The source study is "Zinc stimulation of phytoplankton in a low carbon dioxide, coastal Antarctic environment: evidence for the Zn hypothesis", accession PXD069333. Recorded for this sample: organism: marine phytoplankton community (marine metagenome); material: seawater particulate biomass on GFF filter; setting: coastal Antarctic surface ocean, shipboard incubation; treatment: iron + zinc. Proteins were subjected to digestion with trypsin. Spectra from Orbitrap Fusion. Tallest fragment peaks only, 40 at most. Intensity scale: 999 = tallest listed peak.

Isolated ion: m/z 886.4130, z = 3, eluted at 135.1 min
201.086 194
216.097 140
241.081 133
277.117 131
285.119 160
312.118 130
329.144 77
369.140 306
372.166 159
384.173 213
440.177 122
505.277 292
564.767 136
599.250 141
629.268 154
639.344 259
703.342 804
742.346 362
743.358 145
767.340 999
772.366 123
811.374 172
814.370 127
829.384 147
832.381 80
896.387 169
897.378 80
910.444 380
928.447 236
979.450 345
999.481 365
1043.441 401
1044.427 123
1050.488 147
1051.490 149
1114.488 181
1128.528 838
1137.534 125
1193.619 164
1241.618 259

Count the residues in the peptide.
Length: 24 residues.

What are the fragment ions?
[(599.250, "y5"), (767.340, "y7 +PA"), (384.173, "y7²⁺"), (896.387, "y8 +E"), (1043.441, "y9 +F"), (1114.488, "y10 +A"), (372.166, "b3 +AYH"), (629.268, "b5 +EQ"), (742.346, "b6 +L"), (829.384, "b7 +S"), (928.447, "b8 +V"), (999.481, "b9 +A"), (1128.528, "b10 +E"), (564.767, "b10²⁺"), (1241.618, "b11 +I"), (772.366, "b14²⁺ +TNS"), (703.342, "y7-CH4SO"), (832.381, "y8-CH4SO"), (440.177, "y8-NH3²⁺"), (979.450, "y9-CH4SO"), (1050.488, "y10-CH4SO"), (811.374, "b7-H2O"), (910.444, "b8-H2O"), (201.086, "internal-AE"), (216.097, "internal-TN"), (277.117, "internal-FE"), (1051.490, "y10-CH4SO+i")]

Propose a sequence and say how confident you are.
AYHEQLSVAEITNSAFEPASM[Oxidation]M[Oxidation]AK (confidence 0.99)

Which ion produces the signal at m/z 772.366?
The signal at m/z 772.366 is annotated b14²⁺: the first 14 residues (AYHEQLSVAEITNS), charge 2+.

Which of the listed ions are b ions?
b3, b5, b6, b7, b8, b9, b10, b11 and b14.

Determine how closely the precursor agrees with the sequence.
From the calculated m/z, 886.4122, an error of +0.9 ppm follows.

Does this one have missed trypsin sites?
No missed sites.